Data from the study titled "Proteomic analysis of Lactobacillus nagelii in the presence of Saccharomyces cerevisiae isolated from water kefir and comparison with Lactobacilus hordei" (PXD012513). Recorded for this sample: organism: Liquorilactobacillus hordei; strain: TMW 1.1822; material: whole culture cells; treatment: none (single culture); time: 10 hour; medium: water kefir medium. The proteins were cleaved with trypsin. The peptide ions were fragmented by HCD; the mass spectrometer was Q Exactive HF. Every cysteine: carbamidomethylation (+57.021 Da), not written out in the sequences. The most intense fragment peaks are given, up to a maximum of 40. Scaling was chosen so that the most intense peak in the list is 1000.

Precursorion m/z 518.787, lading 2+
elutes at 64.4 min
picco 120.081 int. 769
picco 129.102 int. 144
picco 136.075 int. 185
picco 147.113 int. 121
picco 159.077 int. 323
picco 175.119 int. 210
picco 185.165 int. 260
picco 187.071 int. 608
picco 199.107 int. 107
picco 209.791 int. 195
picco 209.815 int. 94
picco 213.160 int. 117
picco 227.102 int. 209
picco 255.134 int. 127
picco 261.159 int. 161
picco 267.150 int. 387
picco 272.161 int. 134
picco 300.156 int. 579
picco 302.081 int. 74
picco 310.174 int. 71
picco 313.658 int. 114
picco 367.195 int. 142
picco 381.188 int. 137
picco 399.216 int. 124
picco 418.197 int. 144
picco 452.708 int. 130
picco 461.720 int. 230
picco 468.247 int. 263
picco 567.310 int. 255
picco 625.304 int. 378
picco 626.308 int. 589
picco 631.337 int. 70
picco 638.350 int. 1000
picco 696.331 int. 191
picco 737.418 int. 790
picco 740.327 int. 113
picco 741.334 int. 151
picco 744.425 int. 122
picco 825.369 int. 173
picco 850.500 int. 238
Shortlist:
  DALVAVTGYK (confidence 99%)
Calculated mass: 1035.5601 Da
Explained intensity: 52%
Cleavages seen: 8 of 9
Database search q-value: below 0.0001
Taxon: Liquorilactobacillus hordei
Peak labels: 147.113 (y1) | 310.174 (y2) | 367.195 (y3) | 468.247 (y4) | 567.310 (y5) | 638.350 (y6) | 737.418 (y7) | 850.500 (y8) | 187.071 (b2) | 300.156 (b3) | 399.216 (b4) | 129.102 (y1-H2O) | 159.077 (a2) | 272.161 (a3) | 185.165 (internal-LV-CO) | 213.160 (internal-LV) | 136.075 (imm(Y))